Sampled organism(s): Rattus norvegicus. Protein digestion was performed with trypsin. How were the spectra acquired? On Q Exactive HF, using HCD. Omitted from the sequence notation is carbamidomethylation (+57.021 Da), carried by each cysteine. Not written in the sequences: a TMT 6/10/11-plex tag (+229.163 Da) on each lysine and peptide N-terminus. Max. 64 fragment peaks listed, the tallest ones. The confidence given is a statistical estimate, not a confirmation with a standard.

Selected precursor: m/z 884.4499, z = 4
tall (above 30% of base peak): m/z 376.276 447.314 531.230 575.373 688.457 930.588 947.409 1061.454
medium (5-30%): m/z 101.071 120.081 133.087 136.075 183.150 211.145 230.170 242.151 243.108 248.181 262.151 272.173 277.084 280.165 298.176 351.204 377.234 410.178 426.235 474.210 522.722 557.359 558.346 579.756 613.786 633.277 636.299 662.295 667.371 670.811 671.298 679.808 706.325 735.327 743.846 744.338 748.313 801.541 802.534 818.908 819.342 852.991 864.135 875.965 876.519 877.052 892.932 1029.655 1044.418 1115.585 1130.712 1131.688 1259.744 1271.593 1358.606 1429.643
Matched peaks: 376.276 [y1], 447.314 [y2], 575.373 [y3], 688.457 [y4], 801.541 [y5], 930.588 [y6], 1029.655 [y7], 1130.712 [y8], 1259.744 [y9], 875.965 [y13++], 748.313 [b4], 819.342 [b5], 947.409 [b6], 1061.454 [b7], 1271.593 [b9], 1429.643 [b11], 557.359 [y3-H2O], 558.346 [y3-NH3], 1044.418 [b7-NH3], 183.150 [PL-CO internal], 211.145 [PL internal], 242.151 [LQ internal], 243.108 [QN internal], 277.084 [M(ox)E internal], 280.165 [PLS-H2O internal], 298.176 [PLS internal], 426.235 [PLSAG internal], 101.071 [imm Q], 230.170 [cleaved tag]
Best hit: CDQDAQNPLSAGLQGACLM(ox)ETVELLQAK 99%
Chemical formula: C142[13C]8H250N38[15N]2O51S3 | Calculated monoisotopic mass: 3533.7570 Da | Species: Rattus norvegicus | Measured neutral mass: 3533.770 Da | Order not fixed by the main ion series: C1-D4, P8-L9, S10-A11, G12-G15, A16-M19